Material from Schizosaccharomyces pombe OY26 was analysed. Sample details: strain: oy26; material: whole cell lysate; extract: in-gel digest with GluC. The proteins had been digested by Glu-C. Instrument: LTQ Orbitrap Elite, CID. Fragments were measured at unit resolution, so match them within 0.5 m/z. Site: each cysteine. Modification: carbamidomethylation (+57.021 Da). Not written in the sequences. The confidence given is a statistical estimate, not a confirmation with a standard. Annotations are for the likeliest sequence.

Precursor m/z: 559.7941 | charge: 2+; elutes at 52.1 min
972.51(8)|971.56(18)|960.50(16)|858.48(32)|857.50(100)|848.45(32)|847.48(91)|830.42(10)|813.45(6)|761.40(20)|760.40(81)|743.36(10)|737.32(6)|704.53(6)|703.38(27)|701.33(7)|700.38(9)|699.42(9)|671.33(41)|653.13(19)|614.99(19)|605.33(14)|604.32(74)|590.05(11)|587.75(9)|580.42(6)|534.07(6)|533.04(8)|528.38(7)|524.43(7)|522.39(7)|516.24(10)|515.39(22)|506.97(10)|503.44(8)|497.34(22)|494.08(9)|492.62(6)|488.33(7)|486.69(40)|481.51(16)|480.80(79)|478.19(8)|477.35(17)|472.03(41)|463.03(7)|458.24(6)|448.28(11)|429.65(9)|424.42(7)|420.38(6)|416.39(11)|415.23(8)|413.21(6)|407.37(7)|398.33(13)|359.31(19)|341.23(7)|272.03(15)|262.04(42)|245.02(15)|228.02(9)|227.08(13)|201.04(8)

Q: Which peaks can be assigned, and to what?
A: 262.04 -> y(2); 448.28 -> y(4); 604.32 -> y(5); 703.38 -> y(6); 760.40 -> y(7); 847.48 -> y(8); 424.42 -> y(8)++; 960.50 -> y(9); 480.80 -> y(9)++; 272.03 -> b(3); 359.31 -> b(4); 515.39 -> b(6); 671.33 -> b(7); 857.50 -> b(9); 971.56 -> b(10); 245.02 -> y(2)-NH3; 743.36 -> y(7)-NH3; 830.42 -> y(8)-NH3; 415.23 -> y(8)-H2O++; 341.23 -> b(4)-H2O; 497.34 -> b(6)-H2O; 516.24 -> b(6) 13C; 605.33 -> y(5) 13C; 704.53 -> y(6) 13C; 761.40 -> y(7) 13C; 848.45 -> y(8) 13C; 858.48 -> b(9) 13C; 972.51 -> b(10) 13C

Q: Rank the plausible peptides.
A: SALSGVRSVNE
Match confidence: 99%
Other candidates: none found

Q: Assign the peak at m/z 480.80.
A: m/z 480.80: y(9)++, the last 9 residues (LSGVRSVNE), charge 2+.

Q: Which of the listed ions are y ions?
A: y2, y4, y5, y6, y7, y8 and y9.

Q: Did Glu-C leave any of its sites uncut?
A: Count: 0.

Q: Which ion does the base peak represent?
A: The peak at m/z 857.50 is b(9): the first 9 residues (SALSGVRSV), charge 1+.